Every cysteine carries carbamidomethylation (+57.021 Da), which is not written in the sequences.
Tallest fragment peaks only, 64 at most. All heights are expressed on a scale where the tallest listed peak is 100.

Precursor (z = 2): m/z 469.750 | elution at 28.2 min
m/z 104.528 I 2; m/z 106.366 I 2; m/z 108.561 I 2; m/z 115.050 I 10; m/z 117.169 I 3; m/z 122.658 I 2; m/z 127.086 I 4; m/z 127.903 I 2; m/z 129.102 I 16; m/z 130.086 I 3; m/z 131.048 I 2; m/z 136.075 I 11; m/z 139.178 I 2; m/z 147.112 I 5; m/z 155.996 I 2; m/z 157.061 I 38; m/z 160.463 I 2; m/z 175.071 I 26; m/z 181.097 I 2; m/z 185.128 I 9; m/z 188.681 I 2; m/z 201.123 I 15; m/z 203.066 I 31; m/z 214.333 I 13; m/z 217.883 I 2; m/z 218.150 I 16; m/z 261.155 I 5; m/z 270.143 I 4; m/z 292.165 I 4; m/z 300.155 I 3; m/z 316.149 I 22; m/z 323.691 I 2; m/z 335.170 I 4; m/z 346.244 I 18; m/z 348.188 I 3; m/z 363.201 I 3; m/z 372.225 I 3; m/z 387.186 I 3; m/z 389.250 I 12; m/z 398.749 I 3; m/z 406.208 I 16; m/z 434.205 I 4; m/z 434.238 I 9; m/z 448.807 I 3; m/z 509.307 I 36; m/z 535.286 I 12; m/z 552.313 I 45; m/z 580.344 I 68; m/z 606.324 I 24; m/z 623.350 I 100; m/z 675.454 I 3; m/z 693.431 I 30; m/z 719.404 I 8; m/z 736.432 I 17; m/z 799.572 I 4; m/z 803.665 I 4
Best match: SDIAYK(carb)AK 0.90
Formula: C41H67N11O14; Share of listed intensity explained: 58%; Backbone bonds with an ion: 6 of 7; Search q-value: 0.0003; Organism: Mus musculus; Order taken from the database: S1-D2
Fragment assignments: 147.112 y1+ | 218.150 y2+ | 389.250 y3+ | 552.313 y4+ | 623.350 y5+ | 736.432 y6+ | 203.066 b2+ | 316.149 b3+ | 387.186 b4+ | 129.102 y1-H2O+ | 130.086 y1-NH3+ | 201.123 y2-NH3+ | 372.225 y3-NH3+ | 535.286 y4-NH3+ | 606.324 y5-NH3+ | 719.404 y6-NH3+ | 175.071 a2+ | 185.128 internal-IA | 300.155 internal-DIA | 335.170 internal-YK(carb) | 348.188 internal-IAY | 406.208 internal-AYK(carb) | 136.075 Imm-Y

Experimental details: The sample originates from Mus musculus. Conditions of this sample: genotype: PABPN1 knockdown (shRNA); extract: acetyl-lysine peptide enrichment. The protein sample was treated with trypsin for digestion. Data were collected on Q Exactive.